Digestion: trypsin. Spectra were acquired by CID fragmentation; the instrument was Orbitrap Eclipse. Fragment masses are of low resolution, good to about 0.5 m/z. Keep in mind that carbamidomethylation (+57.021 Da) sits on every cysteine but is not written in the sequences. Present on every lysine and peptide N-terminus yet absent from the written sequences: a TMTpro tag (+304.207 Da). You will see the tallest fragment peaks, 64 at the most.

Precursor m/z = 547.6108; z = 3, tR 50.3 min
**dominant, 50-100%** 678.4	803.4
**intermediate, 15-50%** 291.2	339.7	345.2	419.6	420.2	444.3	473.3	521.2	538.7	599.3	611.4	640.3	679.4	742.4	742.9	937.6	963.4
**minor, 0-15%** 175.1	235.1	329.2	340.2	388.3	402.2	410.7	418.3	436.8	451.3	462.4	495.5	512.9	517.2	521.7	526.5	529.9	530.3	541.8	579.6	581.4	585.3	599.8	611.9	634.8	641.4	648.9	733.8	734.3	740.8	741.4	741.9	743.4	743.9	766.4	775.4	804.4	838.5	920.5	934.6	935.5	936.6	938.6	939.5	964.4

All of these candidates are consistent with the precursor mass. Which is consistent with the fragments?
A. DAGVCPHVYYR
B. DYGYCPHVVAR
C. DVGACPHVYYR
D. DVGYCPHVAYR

Chosen: B (DYGYCPHVVAR).

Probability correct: 99%
Identified fragments: y_1 (175.1); y_5(2+) (291.2); y_6(2+) (339.7); y_3 (345.2); y_7(2+) (419.6); y_4 (444.3); b_5-H2O(2+) (473.3); y_9(2+) (529.9); y_5 (581.4); b_7(2+) (599.3); y_10(2+) (611.4); b_3 (640.3); b_3 iso1 (641.4); b_8(2+) (648.9); y_6 (678.4); y_6 iso1 (679.4); b_10(2+) (733.8); a_4 (775.4); b_4 (803.4); b_4 iso1 (804.4); y_7 (838.5); b_5 (963.4); b_5 iso1 (964.4)